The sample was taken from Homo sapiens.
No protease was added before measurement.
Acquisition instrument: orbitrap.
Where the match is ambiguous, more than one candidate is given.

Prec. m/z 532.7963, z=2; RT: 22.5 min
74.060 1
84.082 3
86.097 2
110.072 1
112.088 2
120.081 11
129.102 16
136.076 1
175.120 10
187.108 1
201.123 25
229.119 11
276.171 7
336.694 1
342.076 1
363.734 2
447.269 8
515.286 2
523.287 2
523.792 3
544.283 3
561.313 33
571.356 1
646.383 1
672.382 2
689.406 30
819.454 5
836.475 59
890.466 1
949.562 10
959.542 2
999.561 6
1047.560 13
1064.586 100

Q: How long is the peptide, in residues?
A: Its length is 9 residues.

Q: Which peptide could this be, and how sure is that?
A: DIFKNGSKR [near certain]

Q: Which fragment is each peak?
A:
1064.586  prec
836.475  y(7)
561.313  y(5)
689.406  y(6)
201.123  a(2)
120.081  Imm-F
229.119  b(2)
175.120  y(1)
949.562  y(8)
447.269  y(4)
276.171  internal FK
819.454  y(7)-NH3
544.283  y(5)-NH3
523.792  prec-H2O(2+)
84.082  Imm-K-NH3
86.097  Imm-L/I
672.382  y(6)-NH3
112.088  Imm-R-NH3
336.694  y(6)-NH3(2+)

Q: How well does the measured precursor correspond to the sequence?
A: Since the calculated m/z is 532.7960, the error works out to +0.6 ppm.